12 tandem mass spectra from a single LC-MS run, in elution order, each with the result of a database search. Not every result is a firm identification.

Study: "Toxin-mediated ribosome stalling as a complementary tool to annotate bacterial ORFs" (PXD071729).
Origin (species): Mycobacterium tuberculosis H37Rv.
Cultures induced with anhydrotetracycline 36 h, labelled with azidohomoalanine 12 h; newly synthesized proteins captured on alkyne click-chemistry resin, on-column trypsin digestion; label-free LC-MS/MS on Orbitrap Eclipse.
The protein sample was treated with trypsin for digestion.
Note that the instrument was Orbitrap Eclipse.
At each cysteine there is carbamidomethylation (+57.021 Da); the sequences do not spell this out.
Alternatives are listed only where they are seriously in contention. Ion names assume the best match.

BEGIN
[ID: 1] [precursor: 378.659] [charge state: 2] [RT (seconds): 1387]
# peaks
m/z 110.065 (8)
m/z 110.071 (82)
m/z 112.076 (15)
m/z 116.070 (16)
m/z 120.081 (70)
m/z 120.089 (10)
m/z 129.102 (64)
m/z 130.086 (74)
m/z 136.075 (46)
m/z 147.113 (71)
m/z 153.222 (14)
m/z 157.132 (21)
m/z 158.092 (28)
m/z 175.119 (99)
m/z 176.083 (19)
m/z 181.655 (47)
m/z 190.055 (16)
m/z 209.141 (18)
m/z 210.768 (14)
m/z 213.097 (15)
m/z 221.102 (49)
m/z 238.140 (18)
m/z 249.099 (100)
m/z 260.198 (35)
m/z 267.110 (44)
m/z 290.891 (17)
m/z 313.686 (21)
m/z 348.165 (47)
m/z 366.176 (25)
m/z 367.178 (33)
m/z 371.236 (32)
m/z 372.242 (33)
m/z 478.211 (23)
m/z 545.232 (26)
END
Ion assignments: none made
Top hit: unknown

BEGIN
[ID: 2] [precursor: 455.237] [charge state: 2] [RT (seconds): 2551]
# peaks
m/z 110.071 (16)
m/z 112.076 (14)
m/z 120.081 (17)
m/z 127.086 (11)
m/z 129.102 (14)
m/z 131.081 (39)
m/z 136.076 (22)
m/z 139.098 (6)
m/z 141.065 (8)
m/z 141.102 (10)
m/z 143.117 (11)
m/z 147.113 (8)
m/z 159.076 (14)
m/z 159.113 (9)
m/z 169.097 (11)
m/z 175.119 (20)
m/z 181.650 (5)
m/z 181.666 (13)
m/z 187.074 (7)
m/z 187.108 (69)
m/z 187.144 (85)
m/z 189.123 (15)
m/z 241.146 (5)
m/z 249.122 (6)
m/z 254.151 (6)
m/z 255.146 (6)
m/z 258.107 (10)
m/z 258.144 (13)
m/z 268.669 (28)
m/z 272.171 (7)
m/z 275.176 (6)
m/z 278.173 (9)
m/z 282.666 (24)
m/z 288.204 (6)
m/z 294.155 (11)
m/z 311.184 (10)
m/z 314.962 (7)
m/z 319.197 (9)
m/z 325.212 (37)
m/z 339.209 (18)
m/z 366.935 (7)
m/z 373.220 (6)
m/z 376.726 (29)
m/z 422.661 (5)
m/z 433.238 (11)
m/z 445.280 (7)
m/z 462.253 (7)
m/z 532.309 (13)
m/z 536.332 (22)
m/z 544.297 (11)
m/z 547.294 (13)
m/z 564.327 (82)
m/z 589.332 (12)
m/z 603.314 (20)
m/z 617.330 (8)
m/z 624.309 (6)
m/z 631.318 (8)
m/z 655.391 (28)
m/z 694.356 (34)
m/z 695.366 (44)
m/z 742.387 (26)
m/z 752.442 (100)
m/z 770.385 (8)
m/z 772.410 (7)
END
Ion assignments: 129.102 (y1-H2O) | 136.076 (imm(Y)) | 147.113 (y1) | 187.108 (a2) | 258.144 (y2-NH3) | 275.176 (y2) | 445.280 (y4) | 532.309 (y5) | 695.366 (y6)
Top hit: DVYSGLQK (prob. 90%)
Modified residues: none; Calculated mass: 908.4603 Da; Intensity explained: 17%; Source protein: Histidine N-alpha-methyltransferase (egtD, P9WN47); Order not shown by the fragments: D1-V2, G5-L6

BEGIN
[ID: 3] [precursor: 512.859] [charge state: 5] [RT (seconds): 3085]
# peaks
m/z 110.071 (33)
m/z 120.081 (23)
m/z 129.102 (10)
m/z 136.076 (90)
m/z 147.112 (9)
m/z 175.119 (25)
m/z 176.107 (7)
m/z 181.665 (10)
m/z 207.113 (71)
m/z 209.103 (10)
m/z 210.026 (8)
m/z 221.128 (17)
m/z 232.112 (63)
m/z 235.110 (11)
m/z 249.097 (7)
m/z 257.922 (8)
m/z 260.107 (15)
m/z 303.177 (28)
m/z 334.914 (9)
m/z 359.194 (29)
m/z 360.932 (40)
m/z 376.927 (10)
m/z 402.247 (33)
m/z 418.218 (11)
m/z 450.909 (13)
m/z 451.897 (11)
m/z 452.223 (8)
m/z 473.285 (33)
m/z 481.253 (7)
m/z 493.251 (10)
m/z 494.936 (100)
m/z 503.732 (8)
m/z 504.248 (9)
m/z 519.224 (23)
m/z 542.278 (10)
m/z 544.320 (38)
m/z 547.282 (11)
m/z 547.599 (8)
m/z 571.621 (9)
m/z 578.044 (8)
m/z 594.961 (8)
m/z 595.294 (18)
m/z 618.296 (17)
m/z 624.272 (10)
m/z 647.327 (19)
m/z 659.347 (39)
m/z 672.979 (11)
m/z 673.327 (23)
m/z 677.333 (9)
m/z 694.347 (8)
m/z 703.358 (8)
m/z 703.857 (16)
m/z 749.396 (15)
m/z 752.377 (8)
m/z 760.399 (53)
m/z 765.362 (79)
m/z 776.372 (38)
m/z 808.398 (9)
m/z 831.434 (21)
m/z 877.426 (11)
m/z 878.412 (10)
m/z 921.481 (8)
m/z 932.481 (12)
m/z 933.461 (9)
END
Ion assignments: 110.071 (imm(H)) | 136.076 (imm(Y)) | 175.119 (y1) | 207.113 (a2) | 235.110 (b2) | 303.177 (y2) | 402.247 (y3) | 473.285 (y4) | 544.320 (y5) | 659.347 (y6) | 672.979 (b19³⁺) | 694.347 (y13-H2O²⁺) | 703.358 (y13²⁺) | 752.377 (y21³⁺) | 760.399 (y7) | 831.434 (y8) | 932.481 (y9)
Top hit: AYAAHSQEIALHQAHTATDAAVQR (prob. 99%)
Modified residues: none; Calculated mass: 2559.2578 Da; Intensity explained: 39%; Source protein: ESX-1 secretion-associated protein EspK (espK, P9WJC1); Order not shown by the fragments: A1-Y2, A4-L11, H12-H15

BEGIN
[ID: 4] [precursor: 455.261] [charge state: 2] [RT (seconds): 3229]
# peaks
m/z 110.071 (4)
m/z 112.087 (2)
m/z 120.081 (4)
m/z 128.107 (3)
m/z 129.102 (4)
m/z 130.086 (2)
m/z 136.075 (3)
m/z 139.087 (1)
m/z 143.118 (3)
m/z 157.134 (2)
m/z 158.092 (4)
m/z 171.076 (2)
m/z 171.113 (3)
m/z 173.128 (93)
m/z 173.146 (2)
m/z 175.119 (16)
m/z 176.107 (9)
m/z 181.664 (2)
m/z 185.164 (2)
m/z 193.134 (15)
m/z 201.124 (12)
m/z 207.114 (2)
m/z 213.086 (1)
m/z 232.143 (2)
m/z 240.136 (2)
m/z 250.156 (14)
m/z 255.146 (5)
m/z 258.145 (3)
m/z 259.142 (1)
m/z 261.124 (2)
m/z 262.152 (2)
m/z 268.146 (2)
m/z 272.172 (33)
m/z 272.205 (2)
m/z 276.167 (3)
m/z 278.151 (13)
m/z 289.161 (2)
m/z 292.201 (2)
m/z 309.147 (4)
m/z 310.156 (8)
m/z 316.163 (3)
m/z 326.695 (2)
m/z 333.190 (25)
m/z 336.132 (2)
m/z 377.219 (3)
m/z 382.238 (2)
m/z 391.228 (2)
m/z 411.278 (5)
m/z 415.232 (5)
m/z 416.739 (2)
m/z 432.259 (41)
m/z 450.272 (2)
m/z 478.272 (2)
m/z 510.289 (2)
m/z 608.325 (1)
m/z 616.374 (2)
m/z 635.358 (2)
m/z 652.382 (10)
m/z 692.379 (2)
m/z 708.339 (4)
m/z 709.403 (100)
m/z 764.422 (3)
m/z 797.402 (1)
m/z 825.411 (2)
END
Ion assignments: none made
Top hit: unknown

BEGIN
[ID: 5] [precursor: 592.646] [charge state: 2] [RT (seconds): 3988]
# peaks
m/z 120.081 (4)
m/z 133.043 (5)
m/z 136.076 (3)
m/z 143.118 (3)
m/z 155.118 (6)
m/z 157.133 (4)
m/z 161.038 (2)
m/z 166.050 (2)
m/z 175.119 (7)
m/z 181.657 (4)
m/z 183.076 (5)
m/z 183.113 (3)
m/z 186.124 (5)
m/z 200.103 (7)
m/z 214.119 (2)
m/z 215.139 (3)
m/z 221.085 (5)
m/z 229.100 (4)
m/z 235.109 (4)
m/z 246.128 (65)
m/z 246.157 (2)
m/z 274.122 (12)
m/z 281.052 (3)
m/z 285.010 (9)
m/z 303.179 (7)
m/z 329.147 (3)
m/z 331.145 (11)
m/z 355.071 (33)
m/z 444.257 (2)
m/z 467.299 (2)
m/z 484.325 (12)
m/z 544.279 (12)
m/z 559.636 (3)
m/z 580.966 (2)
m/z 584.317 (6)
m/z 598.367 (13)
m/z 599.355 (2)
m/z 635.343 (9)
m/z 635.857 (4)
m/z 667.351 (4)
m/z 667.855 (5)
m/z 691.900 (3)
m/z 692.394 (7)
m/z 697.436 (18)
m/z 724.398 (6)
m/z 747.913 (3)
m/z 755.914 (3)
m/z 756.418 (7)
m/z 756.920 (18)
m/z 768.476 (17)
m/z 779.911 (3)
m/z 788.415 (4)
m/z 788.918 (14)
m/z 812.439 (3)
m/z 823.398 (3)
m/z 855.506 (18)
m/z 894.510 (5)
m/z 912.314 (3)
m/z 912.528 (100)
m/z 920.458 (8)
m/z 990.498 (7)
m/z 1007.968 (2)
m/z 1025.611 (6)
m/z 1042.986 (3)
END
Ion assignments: none made
Top hit: unknown
Several fragments fit a peptide of similar m/z: CLGSAVNPVLR, 2+, precursor 593.32. Ions: 175.119 (y1) | 274.122 (b2) | 331.145 (b3) | 484.325 (y4) | 598.367 (y5) | 697.436 (y6) | 768.476 (y7) | 855.506 (y8) | 912.528 (y9) | 1025.611 (y10)

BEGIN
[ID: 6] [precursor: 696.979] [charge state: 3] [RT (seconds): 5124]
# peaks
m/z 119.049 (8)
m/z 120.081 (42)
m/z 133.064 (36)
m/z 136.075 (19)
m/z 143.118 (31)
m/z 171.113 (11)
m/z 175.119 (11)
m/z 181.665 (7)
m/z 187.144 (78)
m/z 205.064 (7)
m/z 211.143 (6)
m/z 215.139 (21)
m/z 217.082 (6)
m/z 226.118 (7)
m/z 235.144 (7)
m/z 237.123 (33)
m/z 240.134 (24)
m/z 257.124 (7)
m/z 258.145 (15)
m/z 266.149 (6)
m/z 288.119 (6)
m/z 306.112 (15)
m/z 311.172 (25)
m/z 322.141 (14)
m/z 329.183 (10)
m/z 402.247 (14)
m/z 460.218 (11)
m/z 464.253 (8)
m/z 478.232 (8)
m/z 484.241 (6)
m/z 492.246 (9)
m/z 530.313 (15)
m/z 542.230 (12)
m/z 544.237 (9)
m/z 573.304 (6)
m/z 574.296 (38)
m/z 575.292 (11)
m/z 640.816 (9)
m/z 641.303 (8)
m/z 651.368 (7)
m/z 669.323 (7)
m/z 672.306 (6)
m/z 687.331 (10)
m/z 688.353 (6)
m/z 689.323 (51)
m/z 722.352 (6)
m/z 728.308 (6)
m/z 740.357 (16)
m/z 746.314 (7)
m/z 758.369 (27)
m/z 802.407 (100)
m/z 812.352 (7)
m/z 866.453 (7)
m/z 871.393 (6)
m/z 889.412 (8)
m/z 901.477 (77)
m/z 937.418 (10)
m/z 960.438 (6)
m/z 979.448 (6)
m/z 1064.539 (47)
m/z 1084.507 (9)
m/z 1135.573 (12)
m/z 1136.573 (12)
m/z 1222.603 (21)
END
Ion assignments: 120.081 (imm(F)) | 187.144 (a2) | 215.139 (b2) | 237.123 (y2) | 257.124 (internal AGQ) | 288.119 (internal SEA) | 306.112 (internal TGM(ox)) | 478.232 (y5-CH4SO) | 484.241 (b5-H2O) | 542.230 (y5) | 641.303 (y6) | 669.323 (b7-H2O) | 687.331 (b7) | 740.357 (b8-H2O) | 758.369 (b8) | 812.352 (y8) | 871.393 (b9-H2O) | 889.412 (b9) | 960.438 (b10)
Top hit: TISEAGQAMASTEGNVTGM(ox)FA (prob. 90%)
Modified residues: oxidation on M19; Calculated mass: 2087.9140 Da; Intensity explained: 30%; Source protein: 6 kDa early secretory antigenic target (esxA, P9WNK7); Order not shown by the fragments: T1-I2, S3-Q7, S11-E13, G14-N15, T17-M19, F20-A21
Looks chimeric with: GISAYVLDGDNLR, 2+, precursor 696.86. Ions: 171.113 (b2) | 175.119 (y1) | 258.145 (b3) | 329.183 (b4) | 402.247 (y3) | 492.246 (b5) | 574.296 (y5) | 689.323 (y6) | 802.407 (y7) | 901.477 (y8) | 1064.539 (y9) | 1135.573 (y10) | 1222.603 (y11)

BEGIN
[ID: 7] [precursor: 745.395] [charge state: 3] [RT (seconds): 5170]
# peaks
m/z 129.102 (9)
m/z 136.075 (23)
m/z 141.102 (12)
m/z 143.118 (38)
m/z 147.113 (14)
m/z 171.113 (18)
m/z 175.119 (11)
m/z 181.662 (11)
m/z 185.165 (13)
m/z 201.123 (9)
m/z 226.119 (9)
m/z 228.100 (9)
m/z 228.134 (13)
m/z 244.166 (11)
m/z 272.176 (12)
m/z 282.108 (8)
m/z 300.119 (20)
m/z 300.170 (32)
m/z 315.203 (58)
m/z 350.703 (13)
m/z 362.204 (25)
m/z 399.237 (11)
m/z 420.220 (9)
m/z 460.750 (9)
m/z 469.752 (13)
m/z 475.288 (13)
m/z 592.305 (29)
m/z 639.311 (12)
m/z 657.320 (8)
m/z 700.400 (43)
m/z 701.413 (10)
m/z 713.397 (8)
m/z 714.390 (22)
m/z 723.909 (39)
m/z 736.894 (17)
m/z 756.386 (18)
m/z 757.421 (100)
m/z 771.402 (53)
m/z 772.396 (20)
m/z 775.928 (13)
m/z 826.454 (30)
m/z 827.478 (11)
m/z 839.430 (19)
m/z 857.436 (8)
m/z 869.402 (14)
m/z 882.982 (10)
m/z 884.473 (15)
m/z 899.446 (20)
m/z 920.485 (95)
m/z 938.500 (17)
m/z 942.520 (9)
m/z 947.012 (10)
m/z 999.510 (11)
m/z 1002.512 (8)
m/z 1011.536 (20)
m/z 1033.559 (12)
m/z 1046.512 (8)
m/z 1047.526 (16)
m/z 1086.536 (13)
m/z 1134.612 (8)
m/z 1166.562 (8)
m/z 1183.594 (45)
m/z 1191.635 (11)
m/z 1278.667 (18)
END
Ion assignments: 129.102 (y1-H2O) | 136.075 (imm(Y)) | 143.118 (a2) | 147.113 (y1) | 171.113 (b2) | 201.123 (internal VT) | 226.119 (internal PQ) | 228.134 (b3) | 350.703 (y6²⁺) | 362.204 (y3) | 460.750 (y8²⁺) | 475.288 (y4) | 639.311 (b8-H2O) | 657.320 (b8) | 700.400 (y6) | 756.386 (b9) | 757.421 (y7) | 839.430 (b10-H2O) | 857.436 (b10) | 920.485 (y8) | 938.500 (b11-H2O) | 1033.559 (y9) | 1134.612 (y10) | 1183.594 (b14-H2O) | 1191.635 (y11) | 1278.667 (y12)
Top hit: AVGADGSVVTVSGTLYGPQLSQK (prob. 99%)
Modified residues: none; Calculated mass: 2233.1590 Da; Intensity explained: 49%; Source protein: D-3-phosphoglycerate dehydrogenase (serA, P9WNX3); Order not shown by the fragments: A1-V2, A4-V8, P18-Q19, S21-Q22

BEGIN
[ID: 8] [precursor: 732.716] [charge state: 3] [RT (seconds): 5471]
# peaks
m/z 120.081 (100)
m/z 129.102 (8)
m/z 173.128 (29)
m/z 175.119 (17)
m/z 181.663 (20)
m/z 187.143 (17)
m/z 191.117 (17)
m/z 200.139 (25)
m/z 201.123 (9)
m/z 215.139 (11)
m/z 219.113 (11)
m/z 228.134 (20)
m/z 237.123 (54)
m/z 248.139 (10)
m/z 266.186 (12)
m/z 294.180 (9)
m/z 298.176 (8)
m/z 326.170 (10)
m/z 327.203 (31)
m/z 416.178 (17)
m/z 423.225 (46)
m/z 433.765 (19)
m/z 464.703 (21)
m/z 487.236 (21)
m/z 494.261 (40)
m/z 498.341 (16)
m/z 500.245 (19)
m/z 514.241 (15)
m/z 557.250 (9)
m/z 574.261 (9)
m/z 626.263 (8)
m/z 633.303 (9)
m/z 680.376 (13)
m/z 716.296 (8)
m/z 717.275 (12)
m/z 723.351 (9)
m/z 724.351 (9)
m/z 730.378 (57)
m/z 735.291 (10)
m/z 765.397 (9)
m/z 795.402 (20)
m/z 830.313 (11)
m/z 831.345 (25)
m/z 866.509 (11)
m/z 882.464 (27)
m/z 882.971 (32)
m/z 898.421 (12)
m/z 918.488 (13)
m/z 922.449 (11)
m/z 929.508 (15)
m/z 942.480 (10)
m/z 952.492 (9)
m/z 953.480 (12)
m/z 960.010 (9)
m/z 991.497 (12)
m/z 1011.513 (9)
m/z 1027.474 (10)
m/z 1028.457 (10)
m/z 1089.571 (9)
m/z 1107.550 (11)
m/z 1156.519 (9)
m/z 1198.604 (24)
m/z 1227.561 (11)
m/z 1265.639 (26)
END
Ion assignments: 175.119 (y1) | 187.143 (a2) | 215.139 (b2) | 298.176 (y5-H2O²⁺) | 433.765 (y7²⁺) | 498.341 (y4) | 866.509 (y7) | 882.464 (y16²⁺) | 882.971 (y16²⁺ M+1) | 898.421 (b17²⁺) | 991.497 (y18²⁺) | 1011.513 (b19²⁺)
Top hit: TIM(ox)APEAVGESLDPRDPLLR (prob. 90%)
Modified residues: oxidation on M3; Calculated mass: 2195.1256 Da; Intensity explained: 17%; Source protein: Biotin-dependent acetyl-/propionyl-coenzyme A carboxylase beta6 subunit (accD6, P9WQH5); Order not shown by the fragments: T1-I2, M3-A4, P5-D13, P14-D16
Looks chimeric with: NLVCSCPPVEAFA, 2+, precursor 732.34. Ions: 228.134 (b2) | 237.123 (y2) | 327.203 (b3) | 487.236 (b4) | 574.261 (b5) | 730.378 (y7) | 831.345 (b7) | 1027.474 (b9)

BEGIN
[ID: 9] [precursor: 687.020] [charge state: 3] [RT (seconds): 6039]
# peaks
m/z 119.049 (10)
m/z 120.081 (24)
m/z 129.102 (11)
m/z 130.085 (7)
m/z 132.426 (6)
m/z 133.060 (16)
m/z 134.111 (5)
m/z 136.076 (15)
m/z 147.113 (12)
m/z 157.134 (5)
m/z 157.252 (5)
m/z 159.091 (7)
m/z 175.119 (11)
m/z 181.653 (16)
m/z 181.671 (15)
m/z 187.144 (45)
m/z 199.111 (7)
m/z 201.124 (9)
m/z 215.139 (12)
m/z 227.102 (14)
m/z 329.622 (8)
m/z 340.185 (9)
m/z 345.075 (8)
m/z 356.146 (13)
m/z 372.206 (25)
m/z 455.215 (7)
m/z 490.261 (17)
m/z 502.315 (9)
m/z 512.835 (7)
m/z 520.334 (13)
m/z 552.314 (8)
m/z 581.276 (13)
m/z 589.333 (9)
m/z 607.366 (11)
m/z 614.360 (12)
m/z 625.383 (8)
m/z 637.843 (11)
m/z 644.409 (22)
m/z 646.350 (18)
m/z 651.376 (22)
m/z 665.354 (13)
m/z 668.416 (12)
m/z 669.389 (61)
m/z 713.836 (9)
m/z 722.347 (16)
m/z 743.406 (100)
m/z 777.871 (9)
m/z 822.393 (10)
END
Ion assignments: 136.076 (imm(Y)) | 159.091 (imm(W)) | 175.119 (y1) | 201.124 (b2) | 356.146 (internal PEE) | 372.206 (y7²⁺) | 455.215 (internal PEEV) | 490.261 (y4) | 589.333 (y5) | 646.350 (y6) | 743.406 (y7)
Top hit: LSWLAAGYPEEVPGVTVDR (prob. 90%)
Modified residues: none; Calculated mass: 2058.0422 Da; Intensity explained: 32%; Source protein: Steroid 3-ketoacyl-CoA thiolase FadA6 (fadA6, I6XHJ3); Order not shown by the fragments: L1-S2, W3-V12, T16-D18

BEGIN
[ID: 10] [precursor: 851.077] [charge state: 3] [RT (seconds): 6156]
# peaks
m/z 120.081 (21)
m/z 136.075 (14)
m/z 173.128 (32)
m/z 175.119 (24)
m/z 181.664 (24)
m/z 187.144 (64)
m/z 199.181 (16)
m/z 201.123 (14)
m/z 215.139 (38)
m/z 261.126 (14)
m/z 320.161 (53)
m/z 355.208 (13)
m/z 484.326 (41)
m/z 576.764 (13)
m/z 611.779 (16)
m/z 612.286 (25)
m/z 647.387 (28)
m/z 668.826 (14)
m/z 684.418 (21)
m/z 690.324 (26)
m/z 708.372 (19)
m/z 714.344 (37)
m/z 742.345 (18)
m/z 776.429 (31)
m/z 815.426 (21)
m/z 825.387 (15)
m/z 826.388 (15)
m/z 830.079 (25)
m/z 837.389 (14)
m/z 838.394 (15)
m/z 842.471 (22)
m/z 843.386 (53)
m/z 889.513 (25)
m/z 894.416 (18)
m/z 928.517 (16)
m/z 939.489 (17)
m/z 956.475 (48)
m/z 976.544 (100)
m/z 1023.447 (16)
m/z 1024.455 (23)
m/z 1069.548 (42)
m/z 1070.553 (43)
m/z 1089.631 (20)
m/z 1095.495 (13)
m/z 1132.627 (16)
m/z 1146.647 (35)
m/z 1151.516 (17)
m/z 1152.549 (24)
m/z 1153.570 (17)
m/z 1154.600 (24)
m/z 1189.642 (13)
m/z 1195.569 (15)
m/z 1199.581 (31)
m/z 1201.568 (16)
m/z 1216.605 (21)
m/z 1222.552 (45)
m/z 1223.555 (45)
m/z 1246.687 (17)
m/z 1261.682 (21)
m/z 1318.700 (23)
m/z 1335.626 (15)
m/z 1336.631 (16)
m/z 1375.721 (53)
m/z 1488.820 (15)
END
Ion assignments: 120.081 (imm(F)) | 201.123 (y2-NH3) | 355.208 (y3) | 611.779 (b12²⁺) | 690.324 (b6) | 714.344 (y6) | 825.387 (y7-H2O) | 826.388 (y7-H2O M+1) | 837.389 (b7) | 838.394 (b7 M+1) | 843.386 (y7) | 894.416 (b8) | 956.475 (y8) | 1023.447 (b9) | 1069.548 (y9) | 1070.553 (y9 M+1) | 1151.516 (b11) | 1199.581 (y10-NH3) | 1216.605 (y10) | 1222.552 (b12) | 1223.555 (b12 M+1) | 1335.626 (b13) | 1336.631 (b13 M+1)
Top hit: DRDGFVFGEAGALM(ox)LIETEEHAK (prob. 99%)
Modified residues: oxidation on M14; Calculated mass: 2550.2061 Da; Intensity explained: 36%; Source protein: 3-oxoacyl-[acyl-carrier-protein] synthase 1 (kasA, P9WQD9); Order not shown by the fragments: D1-V6, A10-G11, T18-E20, H21-K23

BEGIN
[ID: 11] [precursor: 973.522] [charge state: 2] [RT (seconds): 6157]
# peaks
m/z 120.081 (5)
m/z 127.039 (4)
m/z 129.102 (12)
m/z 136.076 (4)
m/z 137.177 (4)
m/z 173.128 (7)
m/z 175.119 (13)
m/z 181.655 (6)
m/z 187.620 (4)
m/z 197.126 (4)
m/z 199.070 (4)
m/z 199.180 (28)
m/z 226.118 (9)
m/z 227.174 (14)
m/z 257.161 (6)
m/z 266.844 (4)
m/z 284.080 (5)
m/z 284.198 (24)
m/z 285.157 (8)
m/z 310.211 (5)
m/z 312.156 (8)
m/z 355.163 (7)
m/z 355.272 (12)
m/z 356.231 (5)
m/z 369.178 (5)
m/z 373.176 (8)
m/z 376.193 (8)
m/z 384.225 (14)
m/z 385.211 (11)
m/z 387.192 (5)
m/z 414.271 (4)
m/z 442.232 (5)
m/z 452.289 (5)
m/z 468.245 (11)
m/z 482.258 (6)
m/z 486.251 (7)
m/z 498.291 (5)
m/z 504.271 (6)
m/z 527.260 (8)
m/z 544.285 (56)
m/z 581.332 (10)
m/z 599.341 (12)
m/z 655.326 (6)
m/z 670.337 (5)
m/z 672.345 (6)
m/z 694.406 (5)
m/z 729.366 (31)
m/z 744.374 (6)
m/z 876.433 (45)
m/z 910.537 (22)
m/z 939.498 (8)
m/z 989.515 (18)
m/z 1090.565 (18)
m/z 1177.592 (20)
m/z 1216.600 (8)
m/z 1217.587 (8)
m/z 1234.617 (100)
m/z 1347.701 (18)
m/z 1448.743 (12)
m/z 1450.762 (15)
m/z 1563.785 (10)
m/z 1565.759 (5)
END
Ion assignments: 120.081 (imm(F)) | 175.119 (y1) | 199.180 (a2) | 226.118 (internal QP) | 227.174 (b2) | 284.198 (b3) | 376.193 (y3) | 385.211 (internal IGVD) | 486.251 (y9-H2O²⁺) | 498.291 (b5) | 527.260 (y5-NH3) | 544.285 (y5) | 581.332 (b6-H2O) | 599.341 (b6) | 655.326 (y6-NH3) | 672.345 (y6) | 694.406 (b7-H2O) | 729.366 (y7) | 876.433 (y8) | 989.515 (y9) | 1090.565 (y10) | 1177.592 (y11) | 1216.600 (y12-H2O) | 1217.587 (y12-NH3) | 1234.617 (y12) | 1347.701 (y13) | 1448.743 (y14) | 1563.785 (y15)
Top hit: LIGVDTIGSTIFGQPASNR (prob. 99%)
Modified residues: none; Calculated mass: 1945.0269 Da; Intensity explained: 68%; Source protein: S-sulfocysteine synthase (cysK2, Q79FV4); Order not shown by the fragments: P15-A16, S17-N18

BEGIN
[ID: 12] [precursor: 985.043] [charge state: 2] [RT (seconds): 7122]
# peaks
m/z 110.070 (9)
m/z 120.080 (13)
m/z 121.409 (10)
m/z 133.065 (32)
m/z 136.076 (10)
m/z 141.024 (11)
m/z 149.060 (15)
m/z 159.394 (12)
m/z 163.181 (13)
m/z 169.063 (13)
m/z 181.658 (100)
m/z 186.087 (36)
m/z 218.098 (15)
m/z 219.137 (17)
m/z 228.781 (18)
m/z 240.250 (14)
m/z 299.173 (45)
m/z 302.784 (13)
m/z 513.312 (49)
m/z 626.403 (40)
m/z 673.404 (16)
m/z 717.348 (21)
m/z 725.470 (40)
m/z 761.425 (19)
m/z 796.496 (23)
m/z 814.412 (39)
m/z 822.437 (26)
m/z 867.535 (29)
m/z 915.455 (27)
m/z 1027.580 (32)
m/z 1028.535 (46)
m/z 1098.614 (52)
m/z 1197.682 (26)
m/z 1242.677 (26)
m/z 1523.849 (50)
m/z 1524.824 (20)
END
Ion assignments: 120.080 (imm(F)) | 169.063 (b2-NH3) | 186.087 (b2) | 299.173 (b3) | 717.348 (y6) | 814.412 (y7) | 915.455 (y8) | 1028.535 (y9) | 1242.677 (y11) | 1523.849 (y14)
Top hit: GQLFPLATLLTPNLDEAR (prob. 90%)
Modified residues: none; Calculated mass: 1968.0680 Da; Intensity explained: 32%; Source protein: Hydroxymethylpyrimidine/phosphomethylpyrimidine kinase (thiD, P9WG77); Order not shown by the fragments: G1-Q2, P5-A7, T8-L9, N13-R18
Looks chimeric with: LGPAITELATHVDDPLLVACAAVLPQLR, 3+, precursor 985.21. Ions: 626.403 (y5) | 725.470 (y6) | 1027.580 (y9) | 1098.614 (y10) | 1197.682 (y11)